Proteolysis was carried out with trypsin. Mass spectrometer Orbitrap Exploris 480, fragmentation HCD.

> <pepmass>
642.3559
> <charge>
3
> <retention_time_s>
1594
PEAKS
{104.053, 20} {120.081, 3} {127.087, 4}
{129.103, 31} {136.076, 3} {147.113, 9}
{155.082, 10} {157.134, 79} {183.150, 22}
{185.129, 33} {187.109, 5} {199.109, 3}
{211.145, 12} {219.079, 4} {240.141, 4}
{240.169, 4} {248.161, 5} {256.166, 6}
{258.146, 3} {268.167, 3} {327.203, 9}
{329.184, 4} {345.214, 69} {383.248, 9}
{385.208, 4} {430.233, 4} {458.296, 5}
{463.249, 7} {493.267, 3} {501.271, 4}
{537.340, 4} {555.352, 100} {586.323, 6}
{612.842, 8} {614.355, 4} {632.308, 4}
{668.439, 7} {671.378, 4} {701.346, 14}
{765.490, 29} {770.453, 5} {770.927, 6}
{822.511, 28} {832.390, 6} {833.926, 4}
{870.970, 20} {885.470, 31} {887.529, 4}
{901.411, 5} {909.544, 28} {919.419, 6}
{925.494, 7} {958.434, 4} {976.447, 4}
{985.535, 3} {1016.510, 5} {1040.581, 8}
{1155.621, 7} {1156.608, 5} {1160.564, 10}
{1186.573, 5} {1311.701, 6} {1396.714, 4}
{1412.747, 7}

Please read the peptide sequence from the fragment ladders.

With a charge of 3+, the precursor at m/z 642.3559 amounts to 1924.046 Da as a neutral molecule.

y series from the C-terminal end, starting value H2O + H+ (19.018):
y1 147.113: +128.095 = K
y2 248.161: +101.048 = T
y3 345.214: +97.053 = P
y4 458.296: +113.082 = L/I
y5 555.352: +97.056 = P
y6 668.439: +113.087 = L/I
y7 765.490: +97.051 = P
y8 822.511: +57.021 = G
y9 909.544: +87.033 = S
y10 1040.581: +131.037 = M
y11 1155.621: +115.040 = D
y13 1311.701: +156.080 = perhaps G + V (order unknown)
y14 1412.747: +101.046 = T
Beyond the last y ion, up to the whole peptide (MH+): 512.31 = an unresolved gap

For the b series, read from the N-terminus and start from a proton (1.007):
b2 185.129: +184.122 = perhaps A + L/I (order unknown)
b3 256.166: +71.037 = A
b4 385.208: +129.042 = E
b6 614.355: +229.147 = perhaps K + T (order unknown)
b7 671.378: +57.023 = G
b9 885.470: +214.092 = perhaps D + V (order unknown)
b10 1016.510: +131.040 = M
b12 1160.564: +144.054 = perhaps G + S (order unknown)

From b 385.208, y 1412.747 and the neutral mass: 128.11 = K
From b 671.378, y 1155.621 and the neutral mass: 99.06 = V

Sequence with mass gaps: [gap 184.122]AEKTGVDMSGPLPLPTK. Read L as L or I.

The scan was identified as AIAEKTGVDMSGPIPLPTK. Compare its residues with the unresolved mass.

184.122: AI, 184.121 by calculation
Its calculated mass is 1924.034 Da, and the precursor gives 1924.046.

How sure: almost certain
Peak labels:
ion	m/z
immonium M	104.053
internal GP-CO	127.087
y1-H2O	129.103
y1	147.113
internal GP	155.082
a2	157.134
internal PI-CO	183.150
b2	185.129
internal PT	199.109
internal PI	211.145
internal MS	219.079
y2	248.161
b3	256.166
internal EK	258.146
internal GPI	268.167
y3-H2O	327.203
internal AEK	329.184
y3	345.214
y7^2	383.248
b4	385.208
internal AEKT	430.233
y4	458.296
y5-H2O	537.340
y5	555.352
b6	614.355
y6	668.439
b7	671.378
y7	765.490
y15^2	770.927
y8	822.511
y17^2	870.970
b9	885.470
y9	909.544
b10	1016.510
y10	1040.581
y11	1155.621
b12	1160.564
y13	1311.701
y14	1412.747